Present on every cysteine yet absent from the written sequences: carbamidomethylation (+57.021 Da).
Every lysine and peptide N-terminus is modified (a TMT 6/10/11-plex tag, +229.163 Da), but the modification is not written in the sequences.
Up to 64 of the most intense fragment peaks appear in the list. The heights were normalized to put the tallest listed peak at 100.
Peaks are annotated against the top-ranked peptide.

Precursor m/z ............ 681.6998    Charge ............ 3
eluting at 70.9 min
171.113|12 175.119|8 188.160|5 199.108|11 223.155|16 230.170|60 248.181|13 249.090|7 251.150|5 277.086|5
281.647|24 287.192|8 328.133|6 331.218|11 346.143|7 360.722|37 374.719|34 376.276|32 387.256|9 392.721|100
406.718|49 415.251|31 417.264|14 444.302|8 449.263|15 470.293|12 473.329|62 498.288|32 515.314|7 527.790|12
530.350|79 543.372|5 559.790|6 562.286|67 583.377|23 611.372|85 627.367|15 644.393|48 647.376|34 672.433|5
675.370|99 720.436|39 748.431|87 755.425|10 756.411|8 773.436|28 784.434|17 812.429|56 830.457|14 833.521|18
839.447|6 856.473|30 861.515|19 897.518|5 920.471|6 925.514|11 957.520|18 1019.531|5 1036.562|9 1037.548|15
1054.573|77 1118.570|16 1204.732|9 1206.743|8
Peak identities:
- tag ion, 230.17
- b1, 287.19
- int PTM[Oxidation]-H2O, 328.13
- int PTM[Oxidation], 346.14
- y1, 376.28
- a2, 387.26
- b5²⁺, 406.72
- b2, 415.25
- y2, 473.33
- b3-CH4SO, 498.29
- y8-CH4SO²⁺, 527.79
- y3, 530.35
- y8²⁺, 559.79
- b3, 562.29
- b4-CH4SO, 611.37
- y4-NH3, 627.37
- y4, 644.39
- a4, 647.38
- b4, 675.37
- b5-CH4SO, 748.43
- y5-H2O, 755.43
- y5-NH3, 756.41
- y5, 773.44
- a5, 784.43
- b5, 812.43
- y6-CH4SO, 856.47
- b6-CH4SO, 861.52
- a6, 897.52
- y6, 920.47
- b6, 925.51
- y7-CH4SO, 957.52
- y8-CH4SO, 1054.57
- y8, 1118.57
Ranking:
1. GQM[Oxidation]LHIPTM[Oxidation]ENGPK [very high, 99%]
Modified residues: oxidation on M3 and oxidation on M9; Molecular formula: C82[13C]8H149N21[15N]2O26S2; Theoretical neutral mass: 2042.0695 Da; Precursor error: +4.0 ppm; Cleavages seen: 12 of 13; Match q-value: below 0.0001; Protein: Branched-chain-amino-acid aminotransferase, cytosolic (Bcat1, P24288); Residues: 347-360; Measured neutral mass: 2042.078 Da; Stretches of unproven order: P7-T8

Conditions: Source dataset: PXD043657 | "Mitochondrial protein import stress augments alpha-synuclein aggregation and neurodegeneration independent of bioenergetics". The sample was prepared from Mus musculus. Sample conditions: material: spinal cord, Triton X-100 insoluble fraction; extract: 0.5% Triton X-100 insoluble fraction. Proteins were cut into peptides with trypsin. MS used: Orbitrap Fusion Lumos.